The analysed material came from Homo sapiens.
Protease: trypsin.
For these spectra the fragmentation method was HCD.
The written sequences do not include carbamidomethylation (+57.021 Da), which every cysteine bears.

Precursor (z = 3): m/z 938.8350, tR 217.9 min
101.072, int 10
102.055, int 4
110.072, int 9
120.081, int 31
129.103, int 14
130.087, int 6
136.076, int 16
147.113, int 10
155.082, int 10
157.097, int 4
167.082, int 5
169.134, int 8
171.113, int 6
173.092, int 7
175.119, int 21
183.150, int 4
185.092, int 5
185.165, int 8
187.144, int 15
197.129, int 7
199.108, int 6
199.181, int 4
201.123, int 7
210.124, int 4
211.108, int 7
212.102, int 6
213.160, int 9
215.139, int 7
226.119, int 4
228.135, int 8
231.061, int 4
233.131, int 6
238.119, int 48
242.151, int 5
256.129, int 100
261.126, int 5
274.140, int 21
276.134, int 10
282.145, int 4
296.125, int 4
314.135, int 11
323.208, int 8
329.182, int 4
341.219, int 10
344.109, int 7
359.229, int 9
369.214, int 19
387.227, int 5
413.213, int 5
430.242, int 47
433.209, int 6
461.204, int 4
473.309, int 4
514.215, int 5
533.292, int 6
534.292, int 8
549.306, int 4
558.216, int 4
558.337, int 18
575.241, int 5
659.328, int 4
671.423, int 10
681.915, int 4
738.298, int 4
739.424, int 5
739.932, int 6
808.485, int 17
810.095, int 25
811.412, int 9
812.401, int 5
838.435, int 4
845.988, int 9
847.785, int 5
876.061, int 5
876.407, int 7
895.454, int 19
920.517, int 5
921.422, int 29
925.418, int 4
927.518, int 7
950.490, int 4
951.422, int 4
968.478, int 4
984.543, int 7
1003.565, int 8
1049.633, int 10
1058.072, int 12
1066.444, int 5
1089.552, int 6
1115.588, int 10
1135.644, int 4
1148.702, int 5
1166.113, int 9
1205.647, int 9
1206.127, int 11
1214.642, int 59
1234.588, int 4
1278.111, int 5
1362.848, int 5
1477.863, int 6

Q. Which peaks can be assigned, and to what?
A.
175.12: y(1)
430.24: y(4)
558.34: y(5)
671.42: y(6)
808.49: y(7)
1049.63: y(9)
1148.70: y(10)
1362.85: y(12)
681.92: y(12)^2
1477.86: y(13)
739.42: y(13)^2
845.99: y(15)^2
927.52: y(16)^2
984.54: y(17)^2
1058.07: y(18)^2
1115.59: y(19)^2
1166.11: y(20)^2
1214.64: y(21)^2
847.79: y(22)^3
173.09: b(2)
274.14: b(3)
387.23: b(4)
413.21: y(4)-NH3
1205.65: y(21)-H2O^2
1206.13: y(21)-NH3^2
155.08: b(2)-H2O
256.13: b(3)-H2O
369.21: b(4)-H2O
359.23: a(4)
171.11: int(PT-CO)
185.17: int(LV-CO)
187.14: int(TL-CO)
197.13: int(TL-H2O)
199.11: int(PT)
213.16: int(LV)
215.14: int(TL)
228.14: int(VQ)
242.15: int(QL)
296.13: int(PTD-H2O)
314.14: int(PTD)
341.22: int(LVQ)
461.20: int(PTDF)
101.07: Q immonium
110.07: H immonium
120.08: F immonium
136.08: Y immonium
739.93: y(13)^2 13C

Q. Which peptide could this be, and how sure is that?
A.
1. ATTLPTDFNYNVDTLVQLHLKPGTR (firm, 99%)